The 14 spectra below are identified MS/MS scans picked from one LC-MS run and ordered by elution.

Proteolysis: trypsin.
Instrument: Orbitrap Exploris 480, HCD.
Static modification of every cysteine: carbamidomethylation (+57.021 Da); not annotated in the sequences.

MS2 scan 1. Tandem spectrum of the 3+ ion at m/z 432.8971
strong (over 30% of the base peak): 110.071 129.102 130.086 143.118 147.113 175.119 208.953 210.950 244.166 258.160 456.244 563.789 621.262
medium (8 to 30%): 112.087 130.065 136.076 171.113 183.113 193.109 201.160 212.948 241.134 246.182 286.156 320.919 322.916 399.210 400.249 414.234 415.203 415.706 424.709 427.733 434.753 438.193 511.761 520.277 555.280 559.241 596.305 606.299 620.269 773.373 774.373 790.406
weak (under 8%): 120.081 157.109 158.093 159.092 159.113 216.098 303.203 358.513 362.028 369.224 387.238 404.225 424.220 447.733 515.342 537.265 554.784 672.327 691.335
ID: GISQGHSDALRR - secure, 99%
Modified residues: none; Elemental formula: C52H89N21O18; Bonds covered: 6 of 11
Peak identities:
- H immonium, 110.07
- R-NH3 immonium, 112.09
- a2, 143.12
- y1-H2O, 157.11
- y1-NH3, 158.09
- b2, 171.11
- y1, 175.12
- y7++, 427.73
- y8-NH3++, 447.73
- y8++, 456.24
- y9-NH3++, 511.76
- y4, 515.34
- y9++, 520.28
- y10-H2O++, 554.78
- y10-NH3++, 555.28
- y10++, 563.79
Further peaks fit a co-eluting peptide: HNATVTICHSR [z=3] - y3 399.21, y4 559.24, y5 672.33, y6 773.37

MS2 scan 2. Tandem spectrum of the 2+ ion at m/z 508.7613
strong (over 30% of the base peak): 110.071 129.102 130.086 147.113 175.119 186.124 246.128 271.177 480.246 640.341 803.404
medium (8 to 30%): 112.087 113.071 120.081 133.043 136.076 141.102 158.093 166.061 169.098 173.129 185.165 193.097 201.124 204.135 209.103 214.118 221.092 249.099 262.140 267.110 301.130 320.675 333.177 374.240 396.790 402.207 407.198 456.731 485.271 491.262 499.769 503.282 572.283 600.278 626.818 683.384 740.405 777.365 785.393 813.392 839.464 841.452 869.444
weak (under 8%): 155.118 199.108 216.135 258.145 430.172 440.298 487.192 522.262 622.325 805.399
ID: NVYHEGLGK - secure, 99%
Modified residues: none; Elemental formula: C45H69N13O14; Bonds covered: 6 of 8
Peak identities:
- H immonium, 110.07
- y1-H2O, 129.10
- y1-NH3, 130.09
- Y immonium, 136.08
- y1, 147.11
- a2, 186.12
- y2, 204.14
- b2, 214.12
- HE-H2O internal, 249.10
- HE internal, 267.11
- YH internal, 301.13
- y6++, 320.68
- y4, 374.24
- y7++, 402.21
- b7++, 407.20
- YHE internal, 430.17
- y5-H2O, 485.27
- YHEG internal, 487.19
- y5, 503.28
- y6-H2O, 622.33
- y6, 640.34
- y7-H2O, 785.39
- y7, 803.40
- b7, 813.39

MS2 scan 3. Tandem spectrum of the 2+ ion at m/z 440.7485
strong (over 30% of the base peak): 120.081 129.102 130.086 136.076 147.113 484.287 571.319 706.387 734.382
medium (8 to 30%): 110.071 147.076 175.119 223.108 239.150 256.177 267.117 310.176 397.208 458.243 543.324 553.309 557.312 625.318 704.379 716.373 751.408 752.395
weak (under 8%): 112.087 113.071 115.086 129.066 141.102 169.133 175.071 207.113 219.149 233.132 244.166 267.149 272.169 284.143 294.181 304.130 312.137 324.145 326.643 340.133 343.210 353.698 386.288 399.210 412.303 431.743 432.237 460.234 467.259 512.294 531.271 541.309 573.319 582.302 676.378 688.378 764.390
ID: VRLDSYK - secure, 98%
Modified residues: none; Elemental formula: C39H65N11O12; Bonds covered: 4 of 6
Peak identities:
- R-NH3 immonium, 112.09
- y1-H2O, 129.10
- y1-NH3, 130.09
- Y immonium, 136.08
- y1, 147.11
- b2-NH3, 239.15
- b2, 256.18
- y2, 310.18
- y3, 397.21
- prec-H2O++, 431.74
- prec-NH3++, 432.24
- b4-NH3, 467.26
- b4, 484.29
- a5, 543.32
- b5-H2O, 553.31
- b5, 571.32
- y5, 625.32
- a6, 706.39
- b6-H2O, 716.37
- b6, 734.38
- y6-NH3, 764.39

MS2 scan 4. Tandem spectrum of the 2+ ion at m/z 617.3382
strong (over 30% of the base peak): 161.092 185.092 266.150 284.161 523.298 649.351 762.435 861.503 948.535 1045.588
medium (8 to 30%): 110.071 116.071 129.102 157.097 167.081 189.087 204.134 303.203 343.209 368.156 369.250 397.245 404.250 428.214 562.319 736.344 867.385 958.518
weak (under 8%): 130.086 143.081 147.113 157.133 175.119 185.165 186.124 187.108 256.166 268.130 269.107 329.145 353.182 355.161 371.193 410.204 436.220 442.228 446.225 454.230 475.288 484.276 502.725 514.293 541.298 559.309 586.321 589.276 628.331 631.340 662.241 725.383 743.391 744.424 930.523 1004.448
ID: TSPSVISSATVGK - secure, 99%
Modified residues: none; Elemental formula: C52H92N14O20; Bonds covered: 11 of 12
Peak identities:
- y1-H2O, 129.10
- y1-NH3, 130.09
- y1, 147.11
- VG internal, 157.10
- a2, 161.09
- SP-H2O internal, 167.08
- SP internal, 185.09
- y2-H2O, 186.12
- y2-NH3, 187.11
- b2, 189.09
- y2, 204.13
- PSV-H2O internal, 266.15
- b3-H2O, 268.13
- PSV internal, 284.16
- y3, 303.20
- b4-H2O, 355.16
- SPSV internal, 371.19
- PSVI internal, 397.25
- y4, 404.25
- b5-H2O, 454.23
- y5, 475.29
- PSVIS internal, 484.28
- y11-H2O++, 514.29
- y11++, 523.30
- y6, 562.32
- y7-H2O, 631.34
- y7, 649.35
- y8-H2O, 744.42
- y8, 762.44
- y9, 861.50
- y10-H2O, 930.52
- y10, 948.54
- y11, 1045.59
Further peaks fit a co-eluting peptide: TEHMFMDPAR [z=2] - y1 175.12, y3 343.21, b3 368.16, y5 589.28, y6 736.34, y7 867.39, y8 1004.45

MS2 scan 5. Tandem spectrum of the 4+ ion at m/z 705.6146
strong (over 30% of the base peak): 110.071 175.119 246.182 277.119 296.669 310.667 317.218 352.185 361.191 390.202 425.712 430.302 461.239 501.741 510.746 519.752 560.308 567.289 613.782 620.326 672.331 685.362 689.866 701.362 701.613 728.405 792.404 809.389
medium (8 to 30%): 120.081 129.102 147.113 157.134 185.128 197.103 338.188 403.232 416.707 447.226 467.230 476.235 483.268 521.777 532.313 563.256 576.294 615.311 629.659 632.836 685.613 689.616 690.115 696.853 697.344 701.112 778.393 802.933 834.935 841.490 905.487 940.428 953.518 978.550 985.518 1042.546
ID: GRPATHTETSILFHTQHLGAM[+15.9949]LTQR - secure, 99%
Modified residues: oxidation on M21; Elemental formula: C121H195N39O37S; Bonds covered: 12 of 24
Peak identities:
- H immonium, 110.07
- F immonium, 120.08
- y1, 175.12
- b2-NH3, 197.10
- b6++, 310.67
- b7-H2O++, 352.19
- b7++, 361.19
- b8-H2O++, 416.71
- b8++, 425.71
- b9-H2O++, 467.23
- b9++, 476.24
- b5, 483.27
- b10-H2O++, 510.75
- b10++, 519.75
- y9++, 521.78
- b11-H2O++, 567.29
- b11++, 576.29
- b6, 620.33
- b12++, 632.84
- prec-CH4SO++++, 689.62
- prec-CH4SO++++ iso1, 689.87
- prec-CH4SO++++ iso2, 690.12
- prec-H2O++++, 701.11
- prec-NH3++++, 701.36
- prec-NH3++++ iso1, 701.61
- y7-CH4SO, 728.41
- y13++, 778.39
- y7, 792.40
- y14-CH4SO++, 802.93
- y14++, 834.94
- y8-CH4SO, 841.49
- y8, 905.49
- y17-CH4SO++, 953.52
- y9-CH4SO, 978.55
- y17++, 985.52
- y9, 1042.55

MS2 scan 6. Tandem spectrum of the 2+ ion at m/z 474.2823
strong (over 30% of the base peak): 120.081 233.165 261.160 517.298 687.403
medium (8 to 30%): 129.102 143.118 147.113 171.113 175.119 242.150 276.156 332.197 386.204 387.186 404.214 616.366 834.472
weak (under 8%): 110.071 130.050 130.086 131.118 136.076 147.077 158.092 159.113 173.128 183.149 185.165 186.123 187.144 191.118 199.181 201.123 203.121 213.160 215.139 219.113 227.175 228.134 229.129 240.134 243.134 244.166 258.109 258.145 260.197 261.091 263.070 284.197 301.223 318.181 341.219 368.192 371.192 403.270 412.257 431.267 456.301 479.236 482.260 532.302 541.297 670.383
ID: LFAVIQEK - secure, 99%
Modified residues: none; Elemental formula: C45H74N10O12; Bonds covered: 7 of 7
Peak identities:
- F immonium, 120.08
- y1-H2O, 129.10
- y1-NH3, 130.09
- AV-CO internal, 143.12
- y1, 147.11
- AV internal, 171.11
- VI-CO internal, 185.17
- FA-CO internal, 191.12
- VI internal, 213.16
- FA internal, 219.11
- a2, 233.17
- IQ internal, 242.15
- QE internal, 258.11
- y2-H2O, 258.15
- b2, 261.16
- y2, 276.16
- AVI internal, 284.20
- FAV internal, 318.18
- b3, 332.20
- VIQ internal, 341.22
- IQE internal, 371.19
- y3-H2O, 386.20
- y3-NH3, 387.19
- a4, 403.27
- y3, 404.21
- AVIQ internal, 412.26
- b4, 431.27
- y4, 517.30
- y5, 616.37
- y6-NH3, 670.38
- y6, 687.40
- y7, 834.47

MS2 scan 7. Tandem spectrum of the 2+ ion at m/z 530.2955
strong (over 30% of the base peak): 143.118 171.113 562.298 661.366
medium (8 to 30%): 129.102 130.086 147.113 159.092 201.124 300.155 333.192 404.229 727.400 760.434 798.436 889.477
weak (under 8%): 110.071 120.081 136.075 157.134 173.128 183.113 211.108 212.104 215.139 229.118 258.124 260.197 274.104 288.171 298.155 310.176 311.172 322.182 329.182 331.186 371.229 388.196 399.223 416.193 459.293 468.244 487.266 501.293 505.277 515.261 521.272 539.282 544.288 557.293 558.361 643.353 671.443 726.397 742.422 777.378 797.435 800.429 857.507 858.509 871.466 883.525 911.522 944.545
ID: GIEVVGTAWK - secure, 99%
Modified residues: none; Elemental formula: C49H78N12O14; Bonds covered: 8 of 9
Peak identities:
- y1-H2O, 129.10
- y1-NH3, 130.09
- a2, 143.12
- y1, 147.11
- W immonium, 159.09
- b2, 171.11
- EV-CO internal, 201.12
- EV-H2O internal, 211.11
- EV internal, 229.12
- AW internal, 258.12
- b3, 300.16
- y6-H2O++, 322.18
- VGTA internal, 329.18
- y6++, 331.19
- y2, 333.19
- a4, 371.23
- b4, 399.22
- y3, 404.23
- GTAW internal, 416.19
- y4-H2O, 487.27
- y4, 505.28
- y5-H2O, 544.29
- y5, 562.30
- y6-H2O, 643.35
- y6, 661.37
- b8, 727.40
- y7-H2O, 742.42
- y7, 760.43
- y8-H2O, 871.47
- y8, 889.48

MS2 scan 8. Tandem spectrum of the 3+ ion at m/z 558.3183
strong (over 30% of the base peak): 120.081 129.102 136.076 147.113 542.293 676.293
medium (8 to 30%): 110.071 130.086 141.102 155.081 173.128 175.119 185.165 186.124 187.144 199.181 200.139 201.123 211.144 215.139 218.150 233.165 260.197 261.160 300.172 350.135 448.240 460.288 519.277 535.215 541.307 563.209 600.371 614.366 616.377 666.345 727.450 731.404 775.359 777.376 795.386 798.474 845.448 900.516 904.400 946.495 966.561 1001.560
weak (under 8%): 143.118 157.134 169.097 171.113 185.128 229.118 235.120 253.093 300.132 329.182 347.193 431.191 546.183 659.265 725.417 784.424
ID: KFGAPLITNDGVTIAR - probable, 90%
Modified residues: none; Elemental formula: C75H125N21O22; Bonds covered: 7 of 15
Peak identities:
- F immonium, 120.08
- y1, 175.12
- ITN internal, 329.18
- y4, 460.29
- b6, 614.37
- y6, 616.38
- b7, 727.45
- y7, 731.40
- y8, 845.45
- y9, 946.50

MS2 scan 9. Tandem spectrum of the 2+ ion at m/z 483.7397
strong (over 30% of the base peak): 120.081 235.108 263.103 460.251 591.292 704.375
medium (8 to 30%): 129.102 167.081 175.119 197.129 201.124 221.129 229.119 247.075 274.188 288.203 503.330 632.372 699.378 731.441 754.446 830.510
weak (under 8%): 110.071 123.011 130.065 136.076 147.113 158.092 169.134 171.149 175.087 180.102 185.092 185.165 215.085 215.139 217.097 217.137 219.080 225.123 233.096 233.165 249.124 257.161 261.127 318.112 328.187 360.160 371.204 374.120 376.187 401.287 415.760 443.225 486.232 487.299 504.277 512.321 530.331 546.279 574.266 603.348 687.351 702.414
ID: DFLMGEVR - secure, 99%
Modified residues: none; Elemental formula: C42H67N11O13S; Bonds covered: 5 of 7
Peak identities:
- F immonium, 120.08
- y1-NH3, 158.09
- y1, 175.12
- EV-CO internal, 201.12
- EV internal, 229.12
- a2, 235.11
- y2-NH3, 257.16
- b2, 263.10
- y2, 274.19
- MGE internal, 318.11
- b3, 376.19
- y4-NH3, 443.23
- y4, 460.25
- y5-NH3, 574.27
- y5, 591.29
- y6-NH3, 687.35
- y6, 704.38
Further peaks fit a co-eluting peptide: EMMDIVVETVRK [z=3] - y1 147.11, y4 503.33, y5 632.37, y6 731.44, y7 830.51

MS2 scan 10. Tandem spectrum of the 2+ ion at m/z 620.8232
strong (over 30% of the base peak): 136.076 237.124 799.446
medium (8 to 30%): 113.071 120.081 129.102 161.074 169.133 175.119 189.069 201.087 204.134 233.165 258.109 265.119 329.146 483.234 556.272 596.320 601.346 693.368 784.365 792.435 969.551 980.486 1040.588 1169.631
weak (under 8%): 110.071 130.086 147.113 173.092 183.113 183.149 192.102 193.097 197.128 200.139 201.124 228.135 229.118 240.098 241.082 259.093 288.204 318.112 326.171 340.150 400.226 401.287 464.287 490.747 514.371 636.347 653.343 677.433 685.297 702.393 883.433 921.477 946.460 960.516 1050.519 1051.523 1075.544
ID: FIPVVCGSSFK - probable, 90%
Modified residues: only the fixed ones; Elemental formula: C58H89N13O15S; Bonds covered: 5 of 10
Peak identities:
- F immonium, 120.08
- y1-H2O, 129.10
- y1-NH3, 130.09
- y1, 147.11
- a2, 233.17
- y9++, 490.75
- y6, 685.30
- y7, 784.37
- y8, 883.43
- y9, 980.49
Further peaks fit a co-eluting peptide: TYAEQVEAGLPTHFIGK [z=3] - y2 204.13, b2 265.12, y4 464.29, y5 601.35, y6 702.39, y7 799.45, y9 969.55, y10 1040.59, y11 1169.63

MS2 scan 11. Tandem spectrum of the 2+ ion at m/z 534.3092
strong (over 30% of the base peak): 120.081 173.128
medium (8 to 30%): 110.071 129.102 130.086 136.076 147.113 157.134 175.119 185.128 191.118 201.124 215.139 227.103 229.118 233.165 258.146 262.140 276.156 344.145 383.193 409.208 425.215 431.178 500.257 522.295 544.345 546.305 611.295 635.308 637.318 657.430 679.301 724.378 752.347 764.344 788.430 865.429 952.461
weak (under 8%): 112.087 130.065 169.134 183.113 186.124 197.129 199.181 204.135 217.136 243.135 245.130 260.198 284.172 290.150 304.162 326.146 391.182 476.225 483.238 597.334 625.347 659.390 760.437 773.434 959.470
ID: [-17.0265]-QADIIVAAVGK - probable, 90%
Modified residues: cyclisation to pyroglutamate on the N-terminus; Elemental formula: C48H82N12O15; Bonds covered: 4 of 10
Peak identities:
- y1-H2O, 129.10
- y1-NH3, 130.09
- y1, 147.11
- y2-H2O, 186.12
- y2, 204.14
- y6, 544.35
- y7, 657.43
Further peaks fit a co-eluting peptide: ISLDDLFDK [z=2] - b2 201.12, y2 262.14, y3 409.21, y4 522.30, y5 637.32, y6 752.35, y7 865.43, y8 952.46

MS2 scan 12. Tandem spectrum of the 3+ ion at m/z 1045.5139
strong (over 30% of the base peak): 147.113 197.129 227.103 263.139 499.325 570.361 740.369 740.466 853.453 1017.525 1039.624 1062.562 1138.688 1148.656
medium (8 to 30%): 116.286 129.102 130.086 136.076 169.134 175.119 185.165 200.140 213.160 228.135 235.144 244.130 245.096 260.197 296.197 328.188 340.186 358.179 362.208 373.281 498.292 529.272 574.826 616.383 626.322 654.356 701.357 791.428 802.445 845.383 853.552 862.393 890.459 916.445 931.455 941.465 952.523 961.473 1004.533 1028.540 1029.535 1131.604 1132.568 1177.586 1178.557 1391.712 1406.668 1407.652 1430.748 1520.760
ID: VIDYNQEVLDSPELLNDDPYGEGWLIK - probable, 90%
Modified residues: none; Elemental formula: C142H212N32O48; Bonds covered: 11 of 26
Peak identities:
- y1-H2O, 129.10
- y1-NH3, 130.09
- Y immonium, 136.08
- y1, 147.11
- a2, 185.17
- b2, 213.16
- y2, 260.20
- b3, 328.19
- PEL internal, 340.19
- y3, 373.28
- y5, 616.38
- y7, 802.45
- b7, 862.39
- y9, 1062.56
- y10, 1177.59
- y12, 1406.67

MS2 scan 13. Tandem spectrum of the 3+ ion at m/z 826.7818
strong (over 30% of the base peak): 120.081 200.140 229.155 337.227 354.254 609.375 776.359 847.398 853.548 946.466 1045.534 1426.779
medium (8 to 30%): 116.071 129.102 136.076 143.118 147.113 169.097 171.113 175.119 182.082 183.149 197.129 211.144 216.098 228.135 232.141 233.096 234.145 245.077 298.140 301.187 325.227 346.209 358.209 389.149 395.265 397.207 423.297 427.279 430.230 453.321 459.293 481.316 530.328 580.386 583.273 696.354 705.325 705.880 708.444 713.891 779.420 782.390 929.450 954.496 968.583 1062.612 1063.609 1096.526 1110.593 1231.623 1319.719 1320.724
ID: GIIPVHIFGQMADMDPILALAQK - probable, 90%
Modified residues: none; Elemental formula: C113H184N28O30S2; Bonds covered: 8 of 22
Peak identities:
- F immonium, 120.08
- y1-H2O, 129.10
- a2, 143.12
- y1, 147.11
- b2, 171.11
- y3, 346.21
- y8++, 427.28
- y4, 459.29
- y5, 530.33
- y8, 853.55
- y9, 968.58
- b10, 1062.61
- b10 iso1, 1063.61

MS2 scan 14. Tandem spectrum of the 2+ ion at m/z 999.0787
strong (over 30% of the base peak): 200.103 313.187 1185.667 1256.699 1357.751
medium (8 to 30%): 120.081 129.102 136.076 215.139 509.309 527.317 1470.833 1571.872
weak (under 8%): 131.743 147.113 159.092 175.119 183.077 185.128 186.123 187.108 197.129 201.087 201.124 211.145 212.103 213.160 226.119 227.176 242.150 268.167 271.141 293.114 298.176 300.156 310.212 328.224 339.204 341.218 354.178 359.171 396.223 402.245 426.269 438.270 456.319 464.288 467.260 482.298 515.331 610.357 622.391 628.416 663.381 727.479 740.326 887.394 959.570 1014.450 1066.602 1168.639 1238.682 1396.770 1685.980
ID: AQLLTLTAPEMTVLLGGLR - secure, 99%
Modified residues: none; Elemental formula: C89H157N23O26S; Bonds covered: 13 of 18
Peak identities:
- y1, 175.12
- b2-NH3, 183.08
- LT-H2O internal, 197.13
- b2, 200.10
- TV internal, 201.12
- VL internal, 213.16
- LT internal, 215.14
- LL internal, 227.18
- QL internal, 242.15
- LLT-H2O internal, 310.21
- b3, 313.19
- LLT internal, 328.22
- LLGG internal, 341.22
- y4, 402.25
- b4, 426.27
- b5-H2O, 509.31
- y5, 515.33
- b5, 527.32
- b6-H2O, 622.39
- y6, 628.42
- y7, 727.48
- y9, 959.57
- y11-NH3, 1168.64
- y11, 1185.67
- y12-H2O, 1238.68
- y12, 1256.70
- y13, 1357.75
- y14, 1470.83
- y15, 1571.87